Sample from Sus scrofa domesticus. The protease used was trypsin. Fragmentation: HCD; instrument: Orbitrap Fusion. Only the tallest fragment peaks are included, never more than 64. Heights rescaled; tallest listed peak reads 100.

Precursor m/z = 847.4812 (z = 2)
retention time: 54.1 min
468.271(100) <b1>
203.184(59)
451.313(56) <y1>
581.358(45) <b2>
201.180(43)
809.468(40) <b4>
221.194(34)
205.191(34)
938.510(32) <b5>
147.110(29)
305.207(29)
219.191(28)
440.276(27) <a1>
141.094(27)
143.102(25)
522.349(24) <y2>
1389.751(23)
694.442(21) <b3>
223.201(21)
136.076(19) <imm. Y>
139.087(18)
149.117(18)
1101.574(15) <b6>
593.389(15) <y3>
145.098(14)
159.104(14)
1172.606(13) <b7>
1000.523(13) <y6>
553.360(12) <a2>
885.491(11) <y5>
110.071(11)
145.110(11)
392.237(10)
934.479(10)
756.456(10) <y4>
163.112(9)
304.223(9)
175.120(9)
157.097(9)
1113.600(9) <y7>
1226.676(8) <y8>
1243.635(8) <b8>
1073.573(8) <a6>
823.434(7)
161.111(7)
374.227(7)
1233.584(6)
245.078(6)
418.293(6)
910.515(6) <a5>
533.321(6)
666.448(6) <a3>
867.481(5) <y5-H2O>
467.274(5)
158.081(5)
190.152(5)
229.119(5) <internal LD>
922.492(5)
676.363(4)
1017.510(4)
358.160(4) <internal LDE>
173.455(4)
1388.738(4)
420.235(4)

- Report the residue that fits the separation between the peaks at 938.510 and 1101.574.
  Observed difference: 163.064. Matching residue: tyrosine (Y). Residue mass: 163.063.

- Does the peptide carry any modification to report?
  Yes. To be listed: an iTRAQ 8-plex tag on the N-terminus and an iTRAQ 8-plex tag on K9.

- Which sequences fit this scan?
  [iTRAQ8plex]-YLLDEYAAK[iTRAQ8plex] (0.99)

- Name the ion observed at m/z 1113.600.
  At m/z 1113.600: y7, corresponding to the last 7 residues (LDEYAAK), charge 1+.

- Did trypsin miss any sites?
  Missed cleavages: none.

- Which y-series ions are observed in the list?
  y1, y2, y3, y4, y5, y6, y7 and y8.

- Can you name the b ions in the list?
  b1, b2, b3, b4, b5, b6, b7 and b8.